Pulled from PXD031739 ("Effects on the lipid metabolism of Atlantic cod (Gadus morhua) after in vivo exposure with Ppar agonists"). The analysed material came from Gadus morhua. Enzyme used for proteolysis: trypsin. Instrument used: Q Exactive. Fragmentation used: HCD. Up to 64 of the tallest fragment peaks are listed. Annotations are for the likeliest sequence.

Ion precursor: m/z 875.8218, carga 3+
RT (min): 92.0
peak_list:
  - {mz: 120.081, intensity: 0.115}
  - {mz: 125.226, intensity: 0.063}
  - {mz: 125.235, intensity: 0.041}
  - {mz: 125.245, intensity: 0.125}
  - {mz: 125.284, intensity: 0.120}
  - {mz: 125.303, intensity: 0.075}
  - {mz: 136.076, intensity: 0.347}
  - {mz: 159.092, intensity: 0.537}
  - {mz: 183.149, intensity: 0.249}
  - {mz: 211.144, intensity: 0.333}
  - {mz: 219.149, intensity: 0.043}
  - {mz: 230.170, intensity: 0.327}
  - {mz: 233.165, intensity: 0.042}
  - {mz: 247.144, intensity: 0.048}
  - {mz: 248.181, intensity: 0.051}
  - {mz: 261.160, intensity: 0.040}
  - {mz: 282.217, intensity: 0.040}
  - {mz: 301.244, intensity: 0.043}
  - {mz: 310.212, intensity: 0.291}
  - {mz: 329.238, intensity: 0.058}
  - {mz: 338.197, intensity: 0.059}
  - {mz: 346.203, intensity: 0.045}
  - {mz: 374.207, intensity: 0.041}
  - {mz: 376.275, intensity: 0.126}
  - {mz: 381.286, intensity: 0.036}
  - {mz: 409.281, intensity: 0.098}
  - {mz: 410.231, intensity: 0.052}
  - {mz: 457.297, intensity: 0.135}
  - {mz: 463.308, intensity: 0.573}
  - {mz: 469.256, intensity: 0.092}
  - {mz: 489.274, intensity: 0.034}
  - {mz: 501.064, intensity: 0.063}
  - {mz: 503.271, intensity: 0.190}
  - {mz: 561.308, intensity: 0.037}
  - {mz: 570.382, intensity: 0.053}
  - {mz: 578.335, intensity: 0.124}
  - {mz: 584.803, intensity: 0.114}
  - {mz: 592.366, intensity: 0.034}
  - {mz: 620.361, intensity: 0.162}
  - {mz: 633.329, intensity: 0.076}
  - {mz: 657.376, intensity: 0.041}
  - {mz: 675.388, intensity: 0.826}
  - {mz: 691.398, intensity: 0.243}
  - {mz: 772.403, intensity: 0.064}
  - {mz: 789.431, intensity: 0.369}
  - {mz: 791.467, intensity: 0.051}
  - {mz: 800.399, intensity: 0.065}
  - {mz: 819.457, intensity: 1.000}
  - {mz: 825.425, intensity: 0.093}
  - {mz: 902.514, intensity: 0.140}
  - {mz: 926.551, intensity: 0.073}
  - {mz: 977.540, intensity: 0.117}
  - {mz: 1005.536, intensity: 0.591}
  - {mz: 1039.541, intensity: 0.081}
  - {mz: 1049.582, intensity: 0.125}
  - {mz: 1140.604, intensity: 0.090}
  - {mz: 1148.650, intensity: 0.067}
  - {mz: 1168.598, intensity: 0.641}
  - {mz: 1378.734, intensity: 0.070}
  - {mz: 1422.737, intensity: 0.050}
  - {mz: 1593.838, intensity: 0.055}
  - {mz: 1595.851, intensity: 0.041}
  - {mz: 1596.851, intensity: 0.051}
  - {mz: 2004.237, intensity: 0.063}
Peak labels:
- 376.28: y1
- 463.31: y2
- 578.34: y3
- 675.39: y4
- 338.20: y4++
- 789.43: y5
- 902.51: y6
- 1049.58: y7
- 1148.65: y8
- 457.30: b2
- 620.36: b3
- 691.40: b4
- 819.46: b5
- 1005.54: b6
- 1168.60: b7
- 1378.73: b9
- 561.31: y3-NH3
- 657.38: y4-H2O
- 772.40: y5-NH3
- 592.37: a3
- 791.47: a5
- 977.54: a6
- 1140.60: a7
- 183.15: internal PI-CO
- 211.14: internal PI
- 219.15: internal VF-CO
- 233.17: internal FL-CO
- 247.14: internal VF
- 261.16: internal FL
- 310.21: internal PIV
- 374.21: internal YPI
- 409.28: internal PIVV
- 120.08: Imm-F
- 136.08: Imm-Y
- 159.09: Imm-W
- 230.17: whole tag
First choice: [TMT6plex]-LNYAQWYPIVVFLNPDSK[TMT6plex] 99%
Modifications: a TMT 6/10/11-plex tag on the N-terminus and a TMT 6/10/11-plex tag on K18
Theoretical neutral mass: 2624.4408 Da
Precursor error: +1.0 ppm
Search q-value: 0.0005
Species: Gadus morhua
Observed mass: 2624.444 Da
Order taken from the database: L1-N2, P8-I9